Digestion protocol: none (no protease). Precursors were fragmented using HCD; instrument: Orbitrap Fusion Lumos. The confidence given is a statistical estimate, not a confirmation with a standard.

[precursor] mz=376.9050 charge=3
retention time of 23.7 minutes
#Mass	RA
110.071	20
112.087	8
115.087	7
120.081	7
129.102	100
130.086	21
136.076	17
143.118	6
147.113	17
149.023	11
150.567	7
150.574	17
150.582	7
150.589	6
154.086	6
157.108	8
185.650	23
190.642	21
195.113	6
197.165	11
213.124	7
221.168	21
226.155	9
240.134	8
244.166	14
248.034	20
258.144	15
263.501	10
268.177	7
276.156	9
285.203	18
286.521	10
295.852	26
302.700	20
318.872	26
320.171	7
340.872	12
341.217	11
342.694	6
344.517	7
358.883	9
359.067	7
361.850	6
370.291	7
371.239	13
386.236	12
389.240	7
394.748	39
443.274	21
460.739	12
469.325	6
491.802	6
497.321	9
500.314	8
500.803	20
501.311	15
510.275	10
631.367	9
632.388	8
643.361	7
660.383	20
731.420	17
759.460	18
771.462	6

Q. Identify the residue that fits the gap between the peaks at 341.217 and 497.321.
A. It works out to 156.104, which fits arginine (R) (residue mass 156.101).

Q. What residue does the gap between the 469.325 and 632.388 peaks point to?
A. The two peaks differ by 163.063; this matches tyrosine (Y), residue mass 163.063.

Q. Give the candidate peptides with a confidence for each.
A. {"RKLAYRPPK": 0.99}

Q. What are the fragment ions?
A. 147.11 is y1, 244.17 is y2, 341.22 is y3, 497.32 is y4, 660.38 is y5, 731.42 is y6, 285.20 is b2, 469.33 is b4, 632.39 is b5, 394.75 is b6 2+, 443.27 is b7 2+, 491.80 is b8 2+, 129.10 is y1-H2O, 130.09 is y1-NH3, 226.16 is y2-H2O, 643.36 is y5-NH3, 268.18 is b2-NH3, 190.64 is b3-H2O 2+, 771.46 is b6-NH3, 386.24 is b6-NH3 2+, 370.29 is a3, 112.09 is immonium R-NH3, 136.08 is immonium Y